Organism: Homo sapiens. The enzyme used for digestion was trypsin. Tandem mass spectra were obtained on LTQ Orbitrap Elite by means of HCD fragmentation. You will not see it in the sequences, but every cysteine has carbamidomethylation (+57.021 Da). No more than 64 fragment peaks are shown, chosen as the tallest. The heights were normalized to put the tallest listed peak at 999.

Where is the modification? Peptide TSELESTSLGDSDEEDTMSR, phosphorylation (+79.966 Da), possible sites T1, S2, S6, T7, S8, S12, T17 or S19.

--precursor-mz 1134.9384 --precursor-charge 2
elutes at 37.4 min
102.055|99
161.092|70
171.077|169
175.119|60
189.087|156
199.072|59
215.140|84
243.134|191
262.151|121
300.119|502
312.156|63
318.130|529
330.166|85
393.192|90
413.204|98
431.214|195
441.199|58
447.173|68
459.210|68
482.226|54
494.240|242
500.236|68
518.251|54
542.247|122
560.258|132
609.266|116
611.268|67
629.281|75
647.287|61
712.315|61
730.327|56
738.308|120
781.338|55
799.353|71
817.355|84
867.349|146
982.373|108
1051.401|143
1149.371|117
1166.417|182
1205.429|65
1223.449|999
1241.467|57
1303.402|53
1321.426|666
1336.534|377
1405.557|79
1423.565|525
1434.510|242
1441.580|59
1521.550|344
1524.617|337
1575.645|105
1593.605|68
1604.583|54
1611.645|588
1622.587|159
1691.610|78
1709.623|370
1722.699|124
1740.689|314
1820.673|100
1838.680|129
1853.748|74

ion(s): y9 at 1149.371, y11 at 1321.426 and y12 at 1434.510 | fits: S12 | does not fit: S8. When tested against y11 at 1321.426, y12 at 1434.510 and y13 at 1521.550, the placement at S12 holds and the placement at T7 does not. y4 at 494.240, y6 at 738.308 and y7 at 867.349 can be explained by S12 but not by T17. The answer is S12, corresponding to TSELESTSLGDS(ph)DEEDTMSR.

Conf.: 0.99
Matched peaks: {"Imm-E": 102.055, "a2": 161.092, "b2-H2O": 171.077, "y1": 175.119, "b2": 189.087, "EL-CO internal": 215.140, "EL internal": 243.134, "y2": 262.151, "b3-H2O": 300.119, "SEL-H2O internal": 312.156, "b3": 318.130, "SEL internal": 330.166, "y3": 393.192, "b4-H2O": 413.204, "b4": 431.214, "SELE internal": 459.210, "y4": 494.240, "b5-H2O": 542.247, "b5": 560.258, "y5": 609.266, "b6-H2O": 629.281, "b6": 647.287, "b7-H2O": 730.327, "y6": 738.308, "b8-H2O": 817.355, "y7": 867.349, "y8": 982.373, "y9-H3PO4": 1051.401, "y9": 1149.371, "y10-H3PO4": 1166.417, "y11-H3PO4": 1223.449, "y11-H2O": 1303.402, "y11": 1321.426, "y12-H3PO4": 1336.534, "y13-H3PO4": 1423.565, "y12": 1434.510, "y13": 1521.550, "y14-H3PO4": 1524.617, "y14-H2O": 1604.583, "y15-H3PO4": 1611.645, "y14": 1622.587, "y15-H2O": 1691.610, "y15": 1709.623, "y16-H3PO4": 1740.689, "y16-H2O": 1820.673, "y16": 1838.680}